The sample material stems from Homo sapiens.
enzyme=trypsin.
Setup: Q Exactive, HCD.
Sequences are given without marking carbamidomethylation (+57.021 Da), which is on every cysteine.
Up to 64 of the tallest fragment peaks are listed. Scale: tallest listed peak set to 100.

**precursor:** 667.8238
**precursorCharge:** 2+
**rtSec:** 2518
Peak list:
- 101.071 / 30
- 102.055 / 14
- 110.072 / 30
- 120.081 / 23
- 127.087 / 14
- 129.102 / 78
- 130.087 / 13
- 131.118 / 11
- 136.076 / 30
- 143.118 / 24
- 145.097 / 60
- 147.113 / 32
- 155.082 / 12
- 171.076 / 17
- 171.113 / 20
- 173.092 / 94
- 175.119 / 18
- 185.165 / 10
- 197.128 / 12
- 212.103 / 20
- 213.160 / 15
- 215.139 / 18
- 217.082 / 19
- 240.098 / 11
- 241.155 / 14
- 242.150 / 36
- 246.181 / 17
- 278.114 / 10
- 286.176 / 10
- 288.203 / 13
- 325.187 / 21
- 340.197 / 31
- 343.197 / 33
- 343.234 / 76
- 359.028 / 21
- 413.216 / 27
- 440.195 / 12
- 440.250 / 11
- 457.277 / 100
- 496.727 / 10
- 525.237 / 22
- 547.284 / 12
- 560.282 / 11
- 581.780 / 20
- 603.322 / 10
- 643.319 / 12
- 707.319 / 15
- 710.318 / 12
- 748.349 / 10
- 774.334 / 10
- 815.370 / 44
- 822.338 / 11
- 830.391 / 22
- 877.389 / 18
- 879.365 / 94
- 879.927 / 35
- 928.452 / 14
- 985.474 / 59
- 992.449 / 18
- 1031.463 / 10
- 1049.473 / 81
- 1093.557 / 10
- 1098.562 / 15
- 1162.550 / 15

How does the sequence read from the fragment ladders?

Precursor m/z 667.8238, charge 2+, neutral mass 1333.633 Da.

y-ion series, C-terminus onward, starting at 19.018 (water plus a proton):
y1 147.113: +128.095 = K
y3 413.216: +266.103 = tentatively E + H, order unknown
y4 560.282: +147.066 = F
y5 707.319: +147.037 = M(+15.99)
y6 822.338: +115.019 = D
y7 879.365: +57.027 = G
y8 992.449: +113.084 = L/I
y9 1049.473: +57.024 = G
y10 1162.550: +113.077 = L/I
Difference between MH+ and the last y ion: 172.09 = tentatively A + T, order unknown

b series, reading in from the N-terminus, initial value a proton (1.007):
b2 173.092: +172.085 = tentatively A + T, order unknown
b3 286.176: +113.084 = L/I
b4 343.197: +57.021 = G

These steps get as far as <gap 172.085>LGLGDM(ox)F<gap 266.103>K, leaving the gaps open. Each L may be isoleucine.

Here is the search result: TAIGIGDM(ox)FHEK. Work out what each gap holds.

TA accounts for the 172.085 gap (calc. 172.085).
HE accounts for the 266.103 gap (calc. 266.102).
The peptide's calculated mass is 1333.634 Da.

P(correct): 0.99
Fragment assignments:
* 102.055 = imm E
* 110.072 = imm H
* 120.081 = imm F
* 129.102 = y1-H2O
* 130.087 = y1-NH3
* 143.118 = int(IG-CO)
* 145.097 = a2
* 147.113 = y1
* 155.082 = b2-H2O
* 171.113 = int(IG)
* 173.092 = b2
* 242.150 = int(AIG)
* 286.176 = b3
* 325.187 = b4-H2O
* 343.197 = b4
* 413.216 = y3
* 496.727 = y8++
* 525.237 = y9++
* 560.282 = y4
* 581.780 = y10++
* 643.319 = y5-CH4SO
* 707.319 = y5
* 815.370 = y7-CH4SO
* 822.338 = y6
* 879.365 = y7
* 928.452 = y8-CH4SO
* 985.474 = y9-CH4SO
* 992.449 = y8
* 1031.463 = y9-H2O
* 1049.473 = y9
* 1098.562 = y10-CH4SO
* 1162.550 = y10